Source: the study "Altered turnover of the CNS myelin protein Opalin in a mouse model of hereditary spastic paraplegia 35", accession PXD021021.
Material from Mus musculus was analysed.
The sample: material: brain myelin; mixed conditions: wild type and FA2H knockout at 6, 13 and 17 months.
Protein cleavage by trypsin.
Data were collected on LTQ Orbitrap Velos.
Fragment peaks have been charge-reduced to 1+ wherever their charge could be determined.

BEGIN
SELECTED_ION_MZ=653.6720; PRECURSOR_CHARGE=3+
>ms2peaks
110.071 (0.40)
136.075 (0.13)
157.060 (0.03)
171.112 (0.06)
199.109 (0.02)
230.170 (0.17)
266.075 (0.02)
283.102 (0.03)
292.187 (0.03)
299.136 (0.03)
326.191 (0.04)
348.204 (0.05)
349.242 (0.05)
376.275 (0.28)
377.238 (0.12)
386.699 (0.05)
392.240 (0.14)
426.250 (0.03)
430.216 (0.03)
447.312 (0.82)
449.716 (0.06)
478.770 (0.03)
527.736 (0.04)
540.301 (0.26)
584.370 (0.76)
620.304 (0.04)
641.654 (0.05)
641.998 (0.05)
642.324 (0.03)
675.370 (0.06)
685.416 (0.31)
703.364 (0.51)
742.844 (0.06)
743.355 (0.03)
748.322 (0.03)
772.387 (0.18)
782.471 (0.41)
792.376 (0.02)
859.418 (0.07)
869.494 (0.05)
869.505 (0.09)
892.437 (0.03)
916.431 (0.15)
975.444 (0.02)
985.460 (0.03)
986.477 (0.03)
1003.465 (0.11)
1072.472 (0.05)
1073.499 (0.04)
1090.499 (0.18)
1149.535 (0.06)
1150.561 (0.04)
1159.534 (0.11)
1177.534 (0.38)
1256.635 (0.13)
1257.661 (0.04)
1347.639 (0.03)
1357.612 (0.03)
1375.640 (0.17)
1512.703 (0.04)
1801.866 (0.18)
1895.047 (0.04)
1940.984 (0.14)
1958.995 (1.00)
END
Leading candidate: [+229.1629]-FYYS[-18.0106]SGSSSPTHAK[+229.1629]
Probability: 85%
Also possible: [+229.1629]-FYYSS[-18.0106]GSSSPTHAK[+229.1629] (confidence 5%)
Same sequence; the site is what is uncertain.
Modified residues: a TMT 6/10/11-plex tag on the N-terminus, dehydration on S4 and a TMT 6/10/11-plex tag on K14
Molecular formula: C84[13C]8H133N19[15N]2O26
Share of listed intensity explained: 84%
Cleavages seen: 13 of 13
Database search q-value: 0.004
Protein: Claudin-11 (Cldn11, Q60771)
Location: 190-203
Order taken from the database: none
Labelled peaks (top candidate): [(110.071, "imm(H)"), (136.075, "imm(Y)"), (157.060, "internal S[-18.0106]S"), (171.112, "internal PT-CO"), (199.109, "internal PT"), (230.170, "intact tag"), (349.242, "a1"), (376.275, "y1"), (377.238, "b1"), (426.250, "y6-H2O 2+"), (447.312, "y2"), (478.770, "y7 2+"), (540.301, "b2"), (584.370, "y3"), (620.304, "y11-NH3 2+"), (675.370, "a3"), (685.416, "y4"), (703.364, "b3"), (772.387, "b4"), (782.471, "y5"), (792.376, "b13 2+"), (859.418, "b5"), (869.505, "y6"), (916.431, "b6"), (985.460, "b7-H2O"), (1003.465, "b7"), (1090.499, "b8"), (1149.535, "a9"), (1159.534, "b9-H2O"), (1177.534, "b9"), (1256.635, "y11"), (1347.639, "a11"), (1357.612, "b11-H2O"), (1375.640, "b11"), (1512.703, "b12"), (1958.995, "precursor")]